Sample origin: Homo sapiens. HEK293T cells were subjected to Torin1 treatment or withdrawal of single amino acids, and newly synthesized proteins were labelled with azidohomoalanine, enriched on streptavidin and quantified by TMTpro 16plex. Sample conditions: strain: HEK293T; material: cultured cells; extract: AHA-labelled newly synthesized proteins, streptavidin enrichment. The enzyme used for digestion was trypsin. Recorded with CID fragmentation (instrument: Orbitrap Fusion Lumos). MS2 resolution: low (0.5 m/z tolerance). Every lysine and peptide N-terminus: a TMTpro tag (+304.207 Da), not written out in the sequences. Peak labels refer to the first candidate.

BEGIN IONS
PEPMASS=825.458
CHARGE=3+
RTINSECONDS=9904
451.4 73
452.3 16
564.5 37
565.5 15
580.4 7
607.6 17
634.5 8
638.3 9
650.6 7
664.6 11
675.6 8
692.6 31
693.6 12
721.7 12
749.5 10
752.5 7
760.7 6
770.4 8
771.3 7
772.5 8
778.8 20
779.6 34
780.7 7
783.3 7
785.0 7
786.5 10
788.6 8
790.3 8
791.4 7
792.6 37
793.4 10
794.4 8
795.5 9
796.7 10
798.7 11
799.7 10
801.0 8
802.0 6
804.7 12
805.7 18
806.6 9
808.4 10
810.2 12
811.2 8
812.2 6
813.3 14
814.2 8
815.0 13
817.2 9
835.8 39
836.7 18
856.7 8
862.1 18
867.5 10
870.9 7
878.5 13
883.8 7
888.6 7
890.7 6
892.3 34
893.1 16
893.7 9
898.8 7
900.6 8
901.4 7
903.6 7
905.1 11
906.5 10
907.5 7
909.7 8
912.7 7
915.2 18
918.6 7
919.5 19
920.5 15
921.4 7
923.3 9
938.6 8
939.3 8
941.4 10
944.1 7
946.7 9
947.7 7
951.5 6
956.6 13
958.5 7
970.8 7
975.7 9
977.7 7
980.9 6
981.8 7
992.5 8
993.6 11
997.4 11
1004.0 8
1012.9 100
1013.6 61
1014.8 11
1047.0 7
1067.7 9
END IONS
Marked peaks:
451.4  y1 +K
564.5  y2 +L
692.6  y3 +Q
805.7  y4 +L
607.6  b8^2
721.7  b10^2 +LD
835.8  b12^2 +DL
892.3  b13^2 +L
1012.9  b15^2 +QL
675.6  y3-NH3
788.6  y4-NH3
565.5  y2+i
693.6  y3+i
806.6  y4+i
Match: M[+15.9949]VVDAVMM[+15.9949]LDDLLQLK
Confidence: toss-up, 40%
Alternatives: M[+15.9949]VVDAVM[+15.9949]MLDDLLQLK (toss-up, 40%); MVVDAVM[+15.9949]M[+15.9949]LDDLLQLK (long shot, 15%)
Protein's organism: Homo sapiens | Neutral mass: 2473.352 Da